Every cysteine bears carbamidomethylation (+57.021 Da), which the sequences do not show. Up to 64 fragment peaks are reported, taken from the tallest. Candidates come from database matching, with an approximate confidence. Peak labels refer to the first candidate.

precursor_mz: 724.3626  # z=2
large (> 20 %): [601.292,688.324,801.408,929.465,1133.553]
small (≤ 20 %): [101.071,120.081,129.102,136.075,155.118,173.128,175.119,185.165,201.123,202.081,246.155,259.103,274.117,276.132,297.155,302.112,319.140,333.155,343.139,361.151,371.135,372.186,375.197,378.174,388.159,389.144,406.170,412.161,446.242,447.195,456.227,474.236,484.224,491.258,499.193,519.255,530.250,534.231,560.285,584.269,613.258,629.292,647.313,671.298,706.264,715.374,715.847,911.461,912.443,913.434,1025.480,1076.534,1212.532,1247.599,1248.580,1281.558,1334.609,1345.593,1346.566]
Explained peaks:
- 175.119: y1 +R
- 246.155: y2 +A
- 375.197: y3 +E
- 601.292: y5 +PE
- 688.324: y6 +S
- 801.408: y7 +I
- 929.465: y8 +Q
- 1076.534: y9 +F
- 1133.553: y10 +G
- 1247.599: y11 +N
- 201.123: b2 +IS
- 372.186: b4 +NG
- 519.255: b5 +F
- 647.313: b6 +Q
- 584.269: y5-NH3
- 671.298: y6-NH3
- 911.461: y8-H2O
- 912.443: y8-NH3
- 456.227: y8-H2O²⁺
- 297.155: b3-H2O
- 173.128: a2
- 491.258: a5
- 715.847: precursor-NH3²⁺
- 202.081: internal SN
- 259.103: internal SNG
- 276.132: internal FQ
- 319.140: internal NGF
- 333.155: internal GFQ
- 406.170: internal SNGF
- 446.242: internal GFQI
- 447.195: internal NGFQ
- 101.071: imm Q
- 120.081: imm F
Shortlist:
  ISNGFQISPEEAR [near certain]
Modified residues: none; Intensity explained: 82%; Observed mass: 1446.711 Da; Peptide ends: one end was not made by the enzyme

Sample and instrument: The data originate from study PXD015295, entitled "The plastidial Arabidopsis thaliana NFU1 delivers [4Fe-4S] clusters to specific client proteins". The material is from Arabidopsis thaliana. Sample conditions: material: seedlings; time: 14 days; extract: anti-GFP co-immunoprecipitate. Protease: trypsin. The data come from Q Exactive. Charge deconvolution was applied to those fragments whose charge was readable.